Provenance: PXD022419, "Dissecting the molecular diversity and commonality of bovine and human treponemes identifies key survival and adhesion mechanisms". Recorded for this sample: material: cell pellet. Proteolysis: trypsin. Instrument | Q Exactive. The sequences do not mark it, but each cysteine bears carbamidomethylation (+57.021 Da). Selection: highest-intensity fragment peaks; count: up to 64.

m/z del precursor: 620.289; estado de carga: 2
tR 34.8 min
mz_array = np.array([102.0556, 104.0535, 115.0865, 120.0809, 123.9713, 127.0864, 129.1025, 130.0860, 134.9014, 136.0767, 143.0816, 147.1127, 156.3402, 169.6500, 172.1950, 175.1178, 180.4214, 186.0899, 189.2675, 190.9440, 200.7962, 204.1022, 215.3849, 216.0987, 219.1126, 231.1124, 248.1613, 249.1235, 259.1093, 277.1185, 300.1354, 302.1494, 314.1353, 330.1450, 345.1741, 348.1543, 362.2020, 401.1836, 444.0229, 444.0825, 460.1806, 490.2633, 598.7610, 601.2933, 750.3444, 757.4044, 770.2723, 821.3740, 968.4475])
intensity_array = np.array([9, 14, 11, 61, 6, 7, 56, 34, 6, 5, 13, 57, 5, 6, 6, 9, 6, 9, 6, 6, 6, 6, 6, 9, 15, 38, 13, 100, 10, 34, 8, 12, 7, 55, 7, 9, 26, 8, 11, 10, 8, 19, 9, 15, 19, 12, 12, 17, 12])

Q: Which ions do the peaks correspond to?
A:
a2: 249.1235
imm. F: 120.0809
y1: 147.1127
y1-H2O: 129.1025
b3-H2O: 330.1450
b2: 277.1185
y1-NH3: 130.0860
y3: 362.2020
y7: 750.3444
y5: 490.2633
y8: 821.3740
int(FA): 219.1126
y6-H2O: 601.2933
imm. M: 104.0535
int(AA): 143.0816
y2: 248.1613
int(AA-CO): 115.0865
b2-H2O: 259.1093
int(NT): 216.0987
a1: 102.0556
b3: 348.1543
b4-H2O: 401.1836
y3-NH3: 345.1741

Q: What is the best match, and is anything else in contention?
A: EFAAAMEGANTK
Chance of being right: 0.99

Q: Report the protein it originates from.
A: Tetratricopeptide repeat protein (FUT82_12925, A0A0B7GWV2, Treponema phagedenis), residues 459 to 470.

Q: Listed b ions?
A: b2 and b3.

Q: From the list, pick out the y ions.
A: y1, y2, y3, y5, y7 and y8.